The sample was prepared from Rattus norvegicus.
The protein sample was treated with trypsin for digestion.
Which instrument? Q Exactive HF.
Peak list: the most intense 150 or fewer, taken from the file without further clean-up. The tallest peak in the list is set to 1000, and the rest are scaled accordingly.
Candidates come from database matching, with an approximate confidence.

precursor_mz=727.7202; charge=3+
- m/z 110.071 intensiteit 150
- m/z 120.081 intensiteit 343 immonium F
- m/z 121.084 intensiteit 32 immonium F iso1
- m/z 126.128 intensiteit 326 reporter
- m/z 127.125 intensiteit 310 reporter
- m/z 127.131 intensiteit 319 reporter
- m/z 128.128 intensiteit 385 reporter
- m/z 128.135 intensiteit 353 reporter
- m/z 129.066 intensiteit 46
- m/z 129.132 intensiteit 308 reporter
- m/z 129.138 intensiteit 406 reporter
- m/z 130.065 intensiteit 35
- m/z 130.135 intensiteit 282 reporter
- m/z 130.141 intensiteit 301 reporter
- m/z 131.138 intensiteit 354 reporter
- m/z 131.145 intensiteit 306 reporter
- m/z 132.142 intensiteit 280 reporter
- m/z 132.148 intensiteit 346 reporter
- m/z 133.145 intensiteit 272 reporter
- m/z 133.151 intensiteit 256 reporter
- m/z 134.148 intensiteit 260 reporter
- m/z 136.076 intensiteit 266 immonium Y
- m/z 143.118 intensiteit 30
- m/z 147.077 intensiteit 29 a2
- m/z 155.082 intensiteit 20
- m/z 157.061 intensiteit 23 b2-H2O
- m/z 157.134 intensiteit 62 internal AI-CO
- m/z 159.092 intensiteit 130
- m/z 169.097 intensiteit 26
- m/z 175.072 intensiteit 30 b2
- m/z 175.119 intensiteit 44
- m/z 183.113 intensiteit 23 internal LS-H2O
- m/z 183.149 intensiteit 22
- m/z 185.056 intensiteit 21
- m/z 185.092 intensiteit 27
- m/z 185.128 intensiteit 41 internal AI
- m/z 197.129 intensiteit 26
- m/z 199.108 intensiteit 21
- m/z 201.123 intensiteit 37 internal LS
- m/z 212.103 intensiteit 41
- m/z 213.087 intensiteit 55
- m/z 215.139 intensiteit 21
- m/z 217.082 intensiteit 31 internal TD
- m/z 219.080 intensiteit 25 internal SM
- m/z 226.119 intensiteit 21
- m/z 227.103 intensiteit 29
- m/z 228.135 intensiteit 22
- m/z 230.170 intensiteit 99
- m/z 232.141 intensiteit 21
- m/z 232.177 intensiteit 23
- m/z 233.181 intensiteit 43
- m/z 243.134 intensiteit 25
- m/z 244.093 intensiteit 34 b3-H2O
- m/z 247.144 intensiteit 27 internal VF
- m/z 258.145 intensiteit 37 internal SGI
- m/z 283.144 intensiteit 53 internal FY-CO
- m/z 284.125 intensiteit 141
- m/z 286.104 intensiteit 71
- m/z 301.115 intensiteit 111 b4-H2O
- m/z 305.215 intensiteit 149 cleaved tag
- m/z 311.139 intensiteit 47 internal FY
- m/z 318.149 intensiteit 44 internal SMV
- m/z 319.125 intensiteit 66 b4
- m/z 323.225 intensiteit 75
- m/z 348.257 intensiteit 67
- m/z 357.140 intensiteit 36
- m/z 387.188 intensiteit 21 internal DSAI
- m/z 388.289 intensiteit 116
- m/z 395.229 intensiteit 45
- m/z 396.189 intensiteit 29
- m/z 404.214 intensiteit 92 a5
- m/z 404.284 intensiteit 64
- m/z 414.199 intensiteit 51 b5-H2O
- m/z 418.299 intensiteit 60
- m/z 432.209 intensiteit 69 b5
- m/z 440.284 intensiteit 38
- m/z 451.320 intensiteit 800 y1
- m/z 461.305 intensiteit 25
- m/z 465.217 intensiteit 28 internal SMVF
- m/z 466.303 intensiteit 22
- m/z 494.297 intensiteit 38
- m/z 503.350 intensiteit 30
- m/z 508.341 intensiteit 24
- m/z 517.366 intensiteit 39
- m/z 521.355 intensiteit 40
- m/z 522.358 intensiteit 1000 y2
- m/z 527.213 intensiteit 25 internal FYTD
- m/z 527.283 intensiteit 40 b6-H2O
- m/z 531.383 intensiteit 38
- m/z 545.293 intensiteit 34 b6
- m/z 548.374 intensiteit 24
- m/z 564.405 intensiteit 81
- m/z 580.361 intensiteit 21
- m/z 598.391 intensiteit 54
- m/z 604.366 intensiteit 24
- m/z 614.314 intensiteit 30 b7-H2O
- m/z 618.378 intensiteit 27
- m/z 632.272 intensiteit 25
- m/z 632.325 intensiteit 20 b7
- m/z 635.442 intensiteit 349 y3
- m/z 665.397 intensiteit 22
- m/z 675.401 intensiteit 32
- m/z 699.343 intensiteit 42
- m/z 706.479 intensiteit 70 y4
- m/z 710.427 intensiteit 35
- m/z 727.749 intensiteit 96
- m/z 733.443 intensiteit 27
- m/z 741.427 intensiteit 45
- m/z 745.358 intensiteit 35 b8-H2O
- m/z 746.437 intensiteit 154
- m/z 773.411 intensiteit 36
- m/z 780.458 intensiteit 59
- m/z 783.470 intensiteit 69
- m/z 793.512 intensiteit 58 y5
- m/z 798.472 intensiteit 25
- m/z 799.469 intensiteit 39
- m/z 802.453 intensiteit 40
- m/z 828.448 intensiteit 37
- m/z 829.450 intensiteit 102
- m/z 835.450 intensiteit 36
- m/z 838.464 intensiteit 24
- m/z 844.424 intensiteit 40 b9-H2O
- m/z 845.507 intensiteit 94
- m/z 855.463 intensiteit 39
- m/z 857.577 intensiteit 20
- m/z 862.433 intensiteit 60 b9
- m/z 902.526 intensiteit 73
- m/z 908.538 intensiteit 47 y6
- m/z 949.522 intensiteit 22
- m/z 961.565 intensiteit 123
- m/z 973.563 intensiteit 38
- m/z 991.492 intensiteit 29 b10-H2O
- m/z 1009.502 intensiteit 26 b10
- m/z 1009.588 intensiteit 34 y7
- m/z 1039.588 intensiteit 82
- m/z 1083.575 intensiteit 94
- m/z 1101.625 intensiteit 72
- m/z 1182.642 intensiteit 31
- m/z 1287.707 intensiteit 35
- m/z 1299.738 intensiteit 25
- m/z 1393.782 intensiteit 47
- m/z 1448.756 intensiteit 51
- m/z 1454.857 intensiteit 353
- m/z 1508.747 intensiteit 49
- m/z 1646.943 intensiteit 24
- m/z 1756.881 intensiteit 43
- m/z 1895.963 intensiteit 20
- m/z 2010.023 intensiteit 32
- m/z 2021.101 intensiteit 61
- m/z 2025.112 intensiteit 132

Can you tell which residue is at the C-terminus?
Lysine, written K.

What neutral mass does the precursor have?
2180.139 Da, calculated as (m/z − 1.00728) × 3.

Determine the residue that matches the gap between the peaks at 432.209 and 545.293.
Delta = 113.084; match: leucine or isoleucine (L/I) (residue mass 113.084).

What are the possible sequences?
SSSGILSMVFYTDSAIAK[+304.2071]
ID confidence: 99%

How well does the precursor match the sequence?
Error in ppm: +1.3 (calculated m/z 727.7193).